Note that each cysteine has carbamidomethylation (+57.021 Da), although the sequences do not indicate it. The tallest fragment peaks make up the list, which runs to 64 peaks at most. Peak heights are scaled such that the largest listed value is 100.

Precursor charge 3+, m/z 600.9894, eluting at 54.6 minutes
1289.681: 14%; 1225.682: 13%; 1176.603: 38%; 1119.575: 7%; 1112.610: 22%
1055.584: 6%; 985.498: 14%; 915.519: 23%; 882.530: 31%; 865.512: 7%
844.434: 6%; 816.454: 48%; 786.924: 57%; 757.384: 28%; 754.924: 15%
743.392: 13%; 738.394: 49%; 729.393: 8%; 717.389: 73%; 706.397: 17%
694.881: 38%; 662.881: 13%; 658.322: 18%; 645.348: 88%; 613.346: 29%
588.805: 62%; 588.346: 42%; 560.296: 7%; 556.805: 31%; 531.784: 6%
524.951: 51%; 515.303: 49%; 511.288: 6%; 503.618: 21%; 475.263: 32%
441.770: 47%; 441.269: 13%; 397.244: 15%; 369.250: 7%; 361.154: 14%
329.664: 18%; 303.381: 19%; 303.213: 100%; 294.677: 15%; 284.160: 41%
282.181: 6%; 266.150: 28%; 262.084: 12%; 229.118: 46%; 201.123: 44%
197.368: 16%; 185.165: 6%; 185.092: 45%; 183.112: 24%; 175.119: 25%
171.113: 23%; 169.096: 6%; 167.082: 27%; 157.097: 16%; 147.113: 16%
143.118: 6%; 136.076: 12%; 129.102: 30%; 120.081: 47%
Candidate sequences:
* IDPSVIGGM(+15.99)VVEIGDKR [very high, 99%]
Formula: C77H133N21O26S
Theoretical neutral mass: 1799.9451 Da
Precursor mass error: +0.7 ppm
Share of listed intensity explained: 75%
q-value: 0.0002
Measured neutral mass: 1799.946 Da
Residues whose order the peaks leave open: G14-D15
Peaks accounted for: internal IG-CO (143.118) | internal PS-CO (157.097) | internal PS-H2O (167.082) | internal IG (171.113) | y1 (175.119) | internal PS (185.092) | a2 (201.123) | b2 (229.118) | internal GGM(+15.99) (262.084) | internal PSV-H2O (266.150) | internal PSV (284.160) | y5++ (294.677) | y2 (303.213) | internal GGM(+15.99)V (361.154) | internal PSVI (397.244) | internal VVEI (441.269) | y4 (475.263) | internal PSVIGG (511.288) | y15+++ (524.951) | y9++ (531.784) | y11-CH4SO++ (556.805) | y10++ (560.296) | y5 (588.346) | y11++ (588.805) | y12-CH4SO++ (613.346) | y12++ (645.348) | y13-CH4SO++ (662.881) | y13++ (694.881) | y14-CH4SO++ (706.397) | y6 (717.389) | y14-H2O++ (729.393) | y14++ (738.394) | y15-CH4SO++ (754.924) | y15++ (786.924) | y7 (816.454) | y16++ (844.434) | y8 (915.519) | b10 (985.498) | y10-CH4SO (1055.584) | y11-CH4SO (1112.610) | y10 (1119.575) | y11 (1176.603) | y12-CH4SO (1225.682) | y12 (1289.681)

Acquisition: Digestion of the proteins employed trypsin. Peptides were fragmented with HCD.